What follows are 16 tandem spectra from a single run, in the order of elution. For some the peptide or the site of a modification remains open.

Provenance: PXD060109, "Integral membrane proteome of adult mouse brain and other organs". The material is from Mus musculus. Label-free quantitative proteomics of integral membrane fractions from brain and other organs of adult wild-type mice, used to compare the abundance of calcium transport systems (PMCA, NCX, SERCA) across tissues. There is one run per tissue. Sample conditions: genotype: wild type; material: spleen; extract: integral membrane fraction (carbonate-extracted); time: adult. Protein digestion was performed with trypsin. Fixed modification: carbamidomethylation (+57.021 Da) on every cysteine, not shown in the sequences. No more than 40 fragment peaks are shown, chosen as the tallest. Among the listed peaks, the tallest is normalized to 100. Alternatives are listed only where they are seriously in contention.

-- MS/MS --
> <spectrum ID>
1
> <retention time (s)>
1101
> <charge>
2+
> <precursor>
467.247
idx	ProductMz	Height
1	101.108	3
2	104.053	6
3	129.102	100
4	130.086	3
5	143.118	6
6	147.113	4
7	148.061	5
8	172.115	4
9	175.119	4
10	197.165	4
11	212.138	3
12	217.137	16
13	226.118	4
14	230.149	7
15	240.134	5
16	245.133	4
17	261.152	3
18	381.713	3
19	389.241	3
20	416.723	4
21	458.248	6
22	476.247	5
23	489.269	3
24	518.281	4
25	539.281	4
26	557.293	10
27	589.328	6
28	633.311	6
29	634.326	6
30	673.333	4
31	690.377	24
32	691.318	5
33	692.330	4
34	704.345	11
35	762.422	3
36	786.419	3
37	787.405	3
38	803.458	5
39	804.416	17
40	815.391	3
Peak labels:
- y1 +E, 148.061
- y3 +KL, 389.241
- y4 +E, 518.281
- y5 +D, 633.311
- y6 +A, 704.345
- y7²⁺ +K, 416.723
- b2 +TK, 230.149
- b2-H2O, 212.138
- precursor-H2O²⁺, 458.248
- immonium K, 101.108
Putative peptide: TKADEKLE (0.99)
Elemental formula: C39H68N10O16; Intensity explained: 16%; Bonds covered: 6 of 7

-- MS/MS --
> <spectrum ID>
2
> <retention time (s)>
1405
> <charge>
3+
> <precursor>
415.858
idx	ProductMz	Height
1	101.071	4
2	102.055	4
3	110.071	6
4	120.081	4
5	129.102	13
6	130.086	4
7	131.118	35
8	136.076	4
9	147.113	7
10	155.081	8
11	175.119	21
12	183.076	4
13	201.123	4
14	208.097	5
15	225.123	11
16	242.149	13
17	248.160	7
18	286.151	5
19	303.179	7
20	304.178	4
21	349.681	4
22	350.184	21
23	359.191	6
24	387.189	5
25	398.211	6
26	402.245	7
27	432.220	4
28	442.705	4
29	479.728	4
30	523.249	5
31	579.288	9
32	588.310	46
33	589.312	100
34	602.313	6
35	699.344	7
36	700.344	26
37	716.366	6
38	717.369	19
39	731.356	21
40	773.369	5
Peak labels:
- y1 +R, 175.119
- y3 +QE, 432.220
- y4 +F, 579.288
- y6 +GH, 773.369
- y6²⁺, 387.189
- y8²⁺ +GQ, 479.728
- y9²⁺ +S, 523.249
- y2-H2O, 286.151
- y7-NH3²⁺, 442.705
- b2-H2O, 183.076
- a1, 102.055
- immonium Q, 101.071
- immonium H, 110.071
- immonium F, 120.081
Putative peptide: EASGQGHFQER (0.98)
Elemental formula: C51H76N18O19; Intensity explained: 17%; Bonds covered: 6 of 10

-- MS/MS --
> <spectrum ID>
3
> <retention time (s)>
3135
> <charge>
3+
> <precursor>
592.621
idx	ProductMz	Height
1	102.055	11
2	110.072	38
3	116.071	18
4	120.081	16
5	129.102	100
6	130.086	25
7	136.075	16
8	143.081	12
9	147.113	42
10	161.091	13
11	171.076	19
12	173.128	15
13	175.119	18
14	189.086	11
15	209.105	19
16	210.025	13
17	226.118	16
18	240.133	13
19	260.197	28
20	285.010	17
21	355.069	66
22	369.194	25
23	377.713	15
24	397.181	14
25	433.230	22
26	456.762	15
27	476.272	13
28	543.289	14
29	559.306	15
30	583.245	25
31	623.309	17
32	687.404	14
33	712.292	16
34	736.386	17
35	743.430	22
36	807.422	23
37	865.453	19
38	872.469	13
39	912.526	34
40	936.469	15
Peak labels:
- y1 +K, 147.113
- y2 +L, 260.197
- y4 +SE, 476.272
- y5 +M(ox), 623.309
- y6 +L, 736.386
- y7 +A, 807.422
- y8 +E, 936.469
- b2 +ST, 189.086
- b4 +AH, 397.181
- b6 +AD, 583.245
- b7 +E, 712.292
- y1-H2O, 129.102
- y1-NH3, 130.086
- y5-CH4SO, 559.306
- y7-CH4SO, 743.430
- y8-CH4SO, 872.469
- b2-H2O, 171.076
- a2, 161.091
- immonium E, 102.055
- immonium H, 110.072
Putative peptide: STAHADEKEALM(ox)SELK (0.99)
Elemental formula: C73H122N20O29S; Intensity explained: 55%; Bonds covered: 11 of 15

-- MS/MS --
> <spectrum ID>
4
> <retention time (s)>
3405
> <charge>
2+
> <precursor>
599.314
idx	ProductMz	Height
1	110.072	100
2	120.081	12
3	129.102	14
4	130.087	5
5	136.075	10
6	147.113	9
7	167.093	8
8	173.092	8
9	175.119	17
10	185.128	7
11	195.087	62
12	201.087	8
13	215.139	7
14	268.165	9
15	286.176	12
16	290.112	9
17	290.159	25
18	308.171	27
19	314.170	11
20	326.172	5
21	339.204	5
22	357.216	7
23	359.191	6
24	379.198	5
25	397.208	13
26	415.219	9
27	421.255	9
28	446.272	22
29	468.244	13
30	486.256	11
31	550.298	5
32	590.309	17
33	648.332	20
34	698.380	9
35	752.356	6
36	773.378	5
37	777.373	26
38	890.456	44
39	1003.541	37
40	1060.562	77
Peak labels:
- y1 +R, 175.119
- y4 +VTA, 446.272
- y6 +SD, 648.332
- y7 +E, 777.373
- y8 +L, 890.456
- y9 +L, 1003.541
- y10 +G, 1060.562
- b2 +HG, 195.087
- b3 +L, 308.171
- b4 +L, 421.255
- b5 +E, 550.298
- b7 +SD, 752.356
- b3-H2O, 290.159
- a2, 167.093
- precursor-H2O²⁺, 590.309
- internal TA, 173.092
- immonium H, 110.072
Putative peptide: HGLLESDVTAR (0.99)
Elemental formula: C50H84N16O18; Intensity explained: 72%; Bonds covered: 7 of 10

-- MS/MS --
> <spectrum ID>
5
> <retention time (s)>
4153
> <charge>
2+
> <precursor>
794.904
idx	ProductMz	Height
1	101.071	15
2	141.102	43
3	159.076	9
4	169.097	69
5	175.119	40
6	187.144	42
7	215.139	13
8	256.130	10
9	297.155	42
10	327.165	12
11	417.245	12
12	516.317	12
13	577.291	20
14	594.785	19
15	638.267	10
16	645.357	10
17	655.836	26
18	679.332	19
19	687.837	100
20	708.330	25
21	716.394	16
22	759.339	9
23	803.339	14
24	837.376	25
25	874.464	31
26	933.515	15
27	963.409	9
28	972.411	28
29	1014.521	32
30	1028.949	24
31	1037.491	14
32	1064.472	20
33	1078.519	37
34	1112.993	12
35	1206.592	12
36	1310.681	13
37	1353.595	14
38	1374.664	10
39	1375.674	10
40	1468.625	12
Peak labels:
- y1 +R, 175.119
- y3 +LE, 417.245
- y4 +V, 516.317
- y5 +E, 645.357
- y6 +A, 716.394
- y8 +GT, 874.464
- y10 +GM(ox), 1078.519
- y13 +PAQ, 1374.664
- y13²⁺, 687.837
- b2 +TL, 215.139
- y10-CH4SO, 1014.521
- y11-H2O²⁺, 594.785
- y13-CH4SO²⁺, 655.836
- a2, 187.144
- internal PA-CO, 141.102
- internal PA, 169.097
- internal PAQ, 297.155
- immonium Q, 101.071
- y13 isotope, 1375.674
Putative peptide: TLPAQGM(ox)GTAEVLER (0.99)
Elemental formula: C66H113N19O24S; Intensity explained: 64%; Bonds covered: 8 of 14
Further peaks fit a co-eluting peptide: ASPALGSGHHDGSGDSLEMSSLDR, 3+, precursor 795.02. Ions: b2 159.076, b3 256.130, b4 327.165, y5 577.291, y6 708.330, y7 837.376, y9 1037.491, y13 1353.595, y14 1468.625

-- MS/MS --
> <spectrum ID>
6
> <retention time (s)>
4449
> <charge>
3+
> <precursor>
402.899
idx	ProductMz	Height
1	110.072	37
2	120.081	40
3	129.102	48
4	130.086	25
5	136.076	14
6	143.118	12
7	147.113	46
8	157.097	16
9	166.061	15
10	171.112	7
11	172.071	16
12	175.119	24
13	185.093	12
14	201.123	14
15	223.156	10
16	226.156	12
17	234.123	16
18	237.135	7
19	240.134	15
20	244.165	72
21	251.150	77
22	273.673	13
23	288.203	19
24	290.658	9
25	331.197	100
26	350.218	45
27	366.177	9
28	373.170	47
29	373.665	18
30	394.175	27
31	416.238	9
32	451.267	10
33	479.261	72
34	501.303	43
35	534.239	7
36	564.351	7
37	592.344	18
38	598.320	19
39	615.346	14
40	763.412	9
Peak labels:
- y1 +K, 147.113
- y2 +P, 244.165
- y3 +S, 331.197
- y5 +GI, 501.303
- y6 +N, 615.346
- b2 +LH, 251.150
- b3 +V, 350.218
- b4 +E, 479.261
- b4²⁺, 240.134
- b5 +I, 592.344
- b7 +NG, 763.412
- y1-H2O, 129.102
- y1-NH3, 130.086
- y2-H2O, 226.156
- y3-H2O²⁺, 157.097
- y6-NH3, 598.320
- a2, 223.156
- a4, 451.267
- a5, 564.351
- internal GI-CO, 143.118
- internal GI, 171.112
- internal NG, 172.071
- internal SP, 185.093
- internal IS, 201.123
- internal HV, 237.135
- internal HVE, 366.177
- immonium H, 110.072
Putative peptide: LHVEINGISPK (0.99)
Elemental formula: C54H91N15O16; Intensity explained: 75%; Bonds covered: 9 of 10

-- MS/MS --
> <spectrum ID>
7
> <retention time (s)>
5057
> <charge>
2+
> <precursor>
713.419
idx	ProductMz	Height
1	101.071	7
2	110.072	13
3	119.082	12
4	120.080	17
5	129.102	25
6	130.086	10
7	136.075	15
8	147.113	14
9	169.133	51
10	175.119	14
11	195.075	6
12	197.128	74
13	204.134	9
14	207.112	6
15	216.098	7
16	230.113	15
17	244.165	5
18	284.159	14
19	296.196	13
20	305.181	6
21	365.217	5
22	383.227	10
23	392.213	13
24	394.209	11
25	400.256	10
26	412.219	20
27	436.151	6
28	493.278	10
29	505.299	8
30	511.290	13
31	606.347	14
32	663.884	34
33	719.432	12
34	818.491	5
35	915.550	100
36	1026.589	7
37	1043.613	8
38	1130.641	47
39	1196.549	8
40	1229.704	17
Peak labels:
- y1 +K, 147.113
- y2 +G, 204.134
- y3 +T, 305.181
- y4 +S, 392.213
- y5 +L, 505.299
- y6 +T, 606.347
- y7 +L, 719.432
- y8 +V, 818.491
- y9 +P, 915.550
- y10 +Q, 1043.613
- y11 +S, 1130.641
- y12 +V, 1229.704
- y13²⁺ +P, 663.884
- b2 +VP, 197.128
- b3 +V, 296.196
- b4 +S, 383.227
- b5 +Q, 511.290
- y1-H2O, 129.102
- y1-NH3, 130.086
- y10-NH3, 1026.589
- b4-H2O, 365.217
- b5-H2O, 493.278
- a2, 169.133
- internal SQ, 216.098
- internal PVS, 284.159
- internal PVSQ, 412.219
- immonium Q, 101.071
Putative peptide: VPVSQPVLTLSTGK (0.99)
Elemental formula: C64H112N16O20; Intensity explained: 80%; Bonds covered: 13 of 13

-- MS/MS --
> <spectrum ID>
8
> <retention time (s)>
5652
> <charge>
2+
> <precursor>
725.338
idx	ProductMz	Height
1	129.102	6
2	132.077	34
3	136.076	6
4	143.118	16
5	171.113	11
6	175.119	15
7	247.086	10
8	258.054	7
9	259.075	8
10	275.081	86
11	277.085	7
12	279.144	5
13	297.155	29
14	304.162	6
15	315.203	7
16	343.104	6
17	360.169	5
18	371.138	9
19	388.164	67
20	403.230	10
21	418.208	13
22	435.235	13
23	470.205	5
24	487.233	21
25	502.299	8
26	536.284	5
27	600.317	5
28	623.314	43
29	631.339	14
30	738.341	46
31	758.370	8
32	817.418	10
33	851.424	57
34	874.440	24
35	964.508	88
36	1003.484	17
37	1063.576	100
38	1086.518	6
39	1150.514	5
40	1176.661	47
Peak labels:
- y1 +R, 175.119
- y2 +E, 304.162
- y3 +V, 403.230
- y4 +V, 502.299
- y5 +E, 631.339
- y6 +W, 817.418
- y7 +G, 874.440
- y8 +E, 1003.484
- y9 +M(ox), 1150.514
- b2 +GL, 171.113
- y9-CH4SO, 1086.518
- a2, 143.118
Putative peptide: GLEM(ox)EGWEVVER (0.99)
Elemental formula: C62H96N16O22S; Intensity explained: 16%; Bonds covered: 10 of 11

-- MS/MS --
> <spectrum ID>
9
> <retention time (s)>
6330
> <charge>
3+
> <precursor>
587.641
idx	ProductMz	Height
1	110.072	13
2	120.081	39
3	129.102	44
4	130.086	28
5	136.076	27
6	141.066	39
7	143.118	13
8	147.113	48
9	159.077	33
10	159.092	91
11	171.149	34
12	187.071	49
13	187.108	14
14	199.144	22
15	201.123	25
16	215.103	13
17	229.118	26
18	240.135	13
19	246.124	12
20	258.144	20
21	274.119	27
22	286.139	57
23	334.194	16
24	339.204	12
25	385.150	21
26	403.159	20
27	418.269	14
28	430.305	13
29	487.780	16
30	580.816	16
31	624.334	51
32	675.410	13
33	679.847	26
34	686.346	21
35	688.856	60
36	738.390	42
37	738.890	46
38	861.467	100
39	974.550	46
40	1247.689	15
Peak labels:
- y1 +K, 147.113
- y4 +ASL, 418.269
- y8, 861.467
- y9 +I, 974.550
- y9²⁺, 487.780
- y10²⁺ +W, 580.816
- y11²⁺ +S, 624.334
- y12²⁺ +E, 688.856
- y13²⁺ +V, 738.390
- b2 +AD, 187.071
- b3 +V, 286.139
- y1-H2O, 129.102
- y1-NH3, 130.086
- y4-NH3²⁺, 201.123
- y12-H2O²⁺, 679.847
- a2, 159.077
- a3, 258.144
- internal VV-CO, 171.149
- internal DV-CO, 187.108
- internal VV, 199.144
- internal DV, 215.103
- internal VE, 229.118
- internal SW-CO, 246.124
- internal SW, 274.119
- internal ESW-H2O, 385.150
- internal ESW, 403.159
- immonium W, 159.092
- y13²⁺ isotope, 738.890
Putative peptide: ADVVESWIGEKEASLK (0.99)
Elemental formula: C78H125N19O27; Intensity explained: 81%; Bonds covered: 9 of 15

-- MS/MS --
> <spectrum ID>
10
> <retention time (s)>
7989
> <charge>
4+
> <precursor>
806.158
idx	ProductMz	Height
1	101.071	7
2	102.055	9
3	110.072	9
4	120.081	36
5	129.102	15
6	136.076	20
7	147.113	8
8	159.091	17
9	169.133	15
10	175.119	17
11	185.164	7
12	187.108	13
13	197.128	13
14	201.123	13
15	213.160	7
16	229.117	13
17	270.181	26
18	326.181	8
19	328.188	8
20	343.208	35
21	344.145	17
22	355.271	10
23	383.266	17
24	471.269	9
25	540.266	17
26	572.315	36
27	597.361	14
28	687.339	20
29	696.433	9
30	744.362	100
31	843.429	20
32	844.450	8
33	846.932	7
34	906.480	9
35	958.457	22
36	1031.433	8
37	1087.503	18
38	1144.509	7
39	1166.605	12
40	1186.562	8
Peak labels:
- y1 +R, 175.119
- y3 +PA, 343.208
- y4 +Q, 471.269
- y5 +T, 572.315
- y6 +D, 687.339
- y7 +G, 744.362
- y8 +V, 843.429
- y9 +D, 958.457
- y10 +E, 1087.503
- y11 +V, 1186.562
- b3 +VGI, 270.181
- b4 +I, 383.266
- b6 +VD, 597.361
- b7 +V, 696.433
- b17²⁺, 846.932
- y3-NH3, 326.181
- a2, 129.102
- a4, 355.271
- internal PV-CO, 169.133
- internal IV-CO, 185.164
- internal PV, 197.128
- internal LS, 201.123
- internal IV, 213.160
- internal VE, 229.117
- internal IVD, 328.188
- internal VED, 344.145
- internal PVVED, 540.266
- immonium Q, 101.071
- immonium E, 102.055
- immonium H, 110.072
- immonium F, 120.081
Putative peptide: VGIIVDVLSDTASNHNGFPVVEDVGDTQPAR (0.99)
Elemental formula: C139H221N39O49; Intensity explained: 85%; Bonds covered: 15 of 30

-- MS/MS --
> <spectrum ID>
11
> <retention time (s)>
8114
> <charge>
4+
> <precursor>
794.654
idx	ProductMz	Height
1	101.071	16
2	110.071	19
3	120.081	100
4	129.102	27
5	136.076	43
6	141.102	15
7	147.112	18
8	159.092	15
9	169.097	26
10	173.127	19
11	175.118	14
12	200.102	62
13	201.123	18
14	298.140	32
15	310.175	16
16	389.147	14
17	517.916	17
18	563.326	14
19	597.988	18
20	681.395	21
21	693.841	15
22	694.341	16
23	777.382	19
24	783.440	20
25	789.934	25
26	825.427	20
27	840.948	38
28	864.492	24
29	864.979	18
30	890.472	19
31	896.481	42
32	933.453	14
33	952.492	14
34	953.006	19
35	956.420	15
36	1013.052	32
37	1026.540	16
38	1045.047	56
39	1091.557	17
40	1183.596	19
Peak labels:
- y1 +K, 147.112
- y2 +Y, 310.175
- y16²⁺, 896.481
- y16³⁺, 597.988
- y19²⁺ +PAE, 1045.047
- b2 +QA, 200.102
- y1-H2O, 129.102
- y17-NH3²⁺, 952.492
- y19-CH4SO²⁺, 1013.052
- b8-H2O, 956.420
- a1, 101.071
- internal PA-CO, 141.102
- internal PA, 169.097
- internal PAE, 298.140
- immonium F, 120.081
- immonium Y, 136.076
Putative peptide: QATFEYSFIPAEPM(ox)GGRPFGLVINLNYK (0.60)

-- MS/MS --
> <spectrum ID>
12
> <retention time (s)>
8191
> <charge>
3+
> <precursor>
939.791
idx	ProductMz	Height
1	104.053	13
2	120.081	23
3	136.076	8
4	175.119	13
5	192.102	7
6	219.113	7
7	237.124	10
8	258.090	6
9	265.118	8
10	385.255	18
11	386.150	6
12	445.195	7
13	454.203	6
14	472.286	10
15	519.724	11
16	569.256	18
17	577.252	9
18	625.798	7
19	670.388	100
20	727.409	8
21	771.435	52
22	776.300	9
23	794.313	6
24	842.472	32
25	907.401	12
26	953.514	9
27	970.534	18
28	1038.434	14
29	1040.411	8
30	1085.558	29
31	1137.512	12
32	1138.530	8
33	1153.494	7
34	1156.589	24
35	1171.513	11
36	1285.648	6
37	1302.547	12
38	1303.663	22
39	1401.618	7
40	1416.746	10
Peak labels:
- y1 +R, 175.119
- y3 +PI, 385.255
- y4 +S, 472.286
- y6 +PT, 670.388
- y7 +T, 771.435
- y8 +A, 842.472
- y9 +Q, 970.534
- y10 +D, 1085.558
- y11 +A, 1156.589
- y12 +F, 1303.663
- y13 +L, 1416.746
- b2 +YT, 265.118
- b8, 794.313
- b11 +YTI, 1171.513
- b12 +M, 1302.547
- b13 +V, 1401.618
- y12-H2O, 1285.648
- b8-H2O, 776.300
- b10-H2O, 1040.411
- b11-H2O, 1153.494
- a2, 237.124
- internal FA, 219.113
- internal PC, 258.090
- internal PCGA, 386.150
- immonium M, 104.053
- immonium F, 120.081
- immonium Y, 136.076
Putative peptide: YTPCGAGSYTIMVLFADQATPTSPIR (0.99)
Elemental formula: C125H193N31O39S2; Intensity explained: 79%; Bonds covered: 15 of 25

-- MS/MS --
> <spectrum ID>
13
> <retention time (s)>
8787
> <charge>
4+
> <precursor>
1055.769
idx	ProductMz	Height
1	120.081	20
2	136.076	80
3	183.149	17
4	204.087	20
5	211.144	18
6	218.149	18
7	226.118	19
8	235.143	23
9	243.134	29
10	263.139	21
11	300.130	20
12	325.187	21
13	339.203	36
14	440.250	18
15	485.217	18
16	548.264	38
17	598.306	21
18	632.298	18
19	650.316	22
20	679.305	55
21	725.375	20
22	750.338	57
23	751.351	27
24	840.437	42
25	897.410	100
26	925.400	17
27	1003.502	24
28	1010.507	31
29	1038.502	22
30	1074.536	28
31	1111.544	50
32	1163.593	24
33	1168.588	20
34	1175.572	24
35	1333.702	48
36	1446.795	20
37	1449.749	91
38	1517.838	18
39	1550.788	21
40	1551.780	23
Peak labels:
- y2 +AK, 218.149
- y5 +SQD, 548.264
- y6 +M, 679.305
- y7 +A, 750.338
- y8 +F, 897.410
- y9 +L, 1010.507
- y10 +T, 1111.544
- y13 +PLQ, 1449.749
- y13²⁺, 725.375
- y14 +T, 1550.788
- b2 +VY, 263.139
- b6, 650.316
- b10, 1168.588
- b6-H2O, 632.298
- b8-NH3, 925.400
- a2, 235.143
- internal PL-CO, 183.149
- internal PL, 211.144
- internal QP, 226.118
- internal EI, 243.134
- internal NGQ, 300.130
- internal PAGV, 325.187
- internal PLQ, 339.203
- internal TPLQ, 440.250
- internal PAGVC, 485.217
- immonium F, 120.081
- immonium Y, 136.076
- y14 isotope, 1551.780
Putative peptide: VYSNSVYEILENGQPAGVCILEYATPLQTLFAMSQDAK (0.90)
Elemental formula: C188H291N45O61S2; Intensity explained: 74%; Bonds covered: 12 of 37

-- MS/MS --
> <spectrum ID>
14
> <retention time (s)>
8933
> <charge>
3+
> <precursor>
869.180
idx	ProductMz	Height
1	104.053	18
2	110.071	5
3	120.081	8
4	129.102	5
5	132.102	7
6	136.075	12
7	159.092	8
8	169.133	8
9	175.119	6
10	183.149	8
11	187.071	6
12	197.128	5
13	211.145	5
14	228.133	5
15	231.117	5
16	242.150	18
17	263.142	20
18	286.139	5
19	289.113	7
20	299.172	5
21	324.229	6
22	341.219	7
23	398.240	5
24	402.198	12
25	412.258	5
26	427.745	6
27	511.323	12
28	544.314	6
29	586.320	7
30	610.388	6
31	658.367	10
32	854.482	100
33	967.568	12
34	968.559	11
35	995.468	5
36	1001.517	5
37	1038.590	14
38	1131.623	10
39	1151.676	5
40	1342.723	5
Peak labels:
- y1 +R, 175.119
- y7, 658.367
- y9 +PV, 854.482
- y9²⁺, 427.745
- y10 +I, 967.568
- b3 +GAL, 242.150
- b4 +V, 341.219
- b5 +G, 398.240
- b6 +L, 511.323
- b7 +V, 610.388
- b11, 968.559
- b12 +Y, 1131.623
- internal PV-CO, 169.133
- internal PI-CO, 183.149
- internal PV, 197.128
- internal PI, 211.145
- internal GGL, 228.133
- internal VM, 231.117
- internal GGLA, 299.172
- internal PIL, 324.229
- immonium M, 104.053
- immonium Y, 136.075
Putative peptide: GALVGLVMGGLYPILLAIPVNGGLAAR (0.99)
Elemental formula: C121H205N31O30S; Intensity explained: 67%; Bonds covered: 11 of 26

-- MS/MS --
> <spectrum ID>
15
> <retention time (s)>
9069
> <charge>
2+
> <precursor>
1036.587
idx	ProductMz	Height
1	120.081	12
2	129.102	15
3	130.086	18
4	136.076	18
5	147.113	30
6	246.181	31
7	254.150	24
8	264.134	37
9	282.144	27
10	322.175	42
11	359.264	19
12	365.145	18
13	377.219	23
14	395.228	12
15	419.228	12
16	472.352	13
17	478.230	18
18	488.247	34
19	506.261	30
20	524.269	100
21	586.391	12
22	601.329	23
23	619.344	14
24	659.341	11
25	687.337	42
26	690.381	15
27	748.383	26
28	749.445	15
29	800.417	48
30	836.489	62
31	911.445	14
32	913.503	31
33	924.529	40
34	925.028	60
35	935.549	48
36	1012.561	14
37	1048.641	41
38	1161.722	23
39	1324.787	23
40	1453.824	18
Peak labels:
- y1 +K, 147.113
- y2 +V, 246.181
- y3 +I, 359.264
- y4 +L, 472.352
- y5 +N, 586.391
- y6 +Y, 749.445
- y7 +S, 836.489
- y8 +V, 935.549
- y9 +L, 1048.641
- y10 +L, 1161.722
- y11 +Y, 1324.787
- y12 +E, 1453.824
- y16²⁺, 924.529
- b3 +(pyro)-QLP, 322.175
- b4 +P, 419.228
- b5 +S, 506.261
- b6 +L, 619.344
- b7 +E, 748.383
- b8 +Y, 911.445
- y1-H2O, 129.102
- y1-NH3, 130.086
- b5-H2O, 488.247
- b6-H2O, 601.329
- internal PPS-H2O, 264.134
- internal PPS, 282.144
- internal SYN, 365.145
- internal LPPS, 395.228
- internal SYNL, 478.230
- internal PPSLE, 524.269
- internal PPSLEY, 687.337
- immonium Y, 136.076
- y16²⁺ isotope, 925.028
Putative peptide: (pyro)-QLPPSLEYLLVSYNLIVK (0.99)
Elemental formula: C100H158N20O27; Intensity explained: 84%; Bonds covered: 16 of 17

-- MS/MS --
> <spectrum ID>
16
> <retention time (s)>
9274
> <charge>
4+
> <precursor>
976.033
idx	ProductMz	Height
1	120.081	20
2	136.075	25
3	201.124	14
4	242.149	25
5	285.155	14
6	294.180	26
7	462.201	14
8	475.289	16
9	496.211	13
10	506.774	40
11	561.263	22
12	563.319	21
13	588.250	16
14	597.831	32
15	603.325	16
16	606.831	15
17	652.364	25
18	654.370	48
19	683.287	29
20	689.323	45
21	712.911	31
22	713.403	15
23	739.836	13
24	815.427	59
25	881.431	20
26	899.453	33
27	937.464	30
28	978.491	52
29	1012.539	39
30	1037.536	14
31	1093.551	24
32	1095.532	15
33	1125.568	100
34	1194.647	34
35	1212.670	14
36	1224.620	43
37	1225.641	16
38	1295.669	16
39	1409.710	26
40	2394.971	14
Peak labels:
- y2 +FK, 294.180
- y6, 652.364
- y7 +Y, 815.427
- y8 +Y, 978.491
- y9 +F, 1125.568
- y10 +V, 1224.620
- y11 +A, 1295.669
- y12 +N, 1409.710
- b4, 462.201
- b5 +V, 561.263
- b6 +Q, 689.323
- b8 +PL, 899.453
- b9 +L, 1012.539
- b11 +IS, 1212.670
- b11-H2O, 1194.647
- internal IS, 201.124
- internal LQ, 242.149
- internal GIN, 285.155
- immonium F, 120.081
- immonium Y, 136.075
Putative peptide: SPNYVQPLLISIVLQLSQQLSGINAVFYYSTGIFK (0.90)
Elemental formula: C184H286N42O51; Intensity explained: 60%; Bonds covered: 14 of 34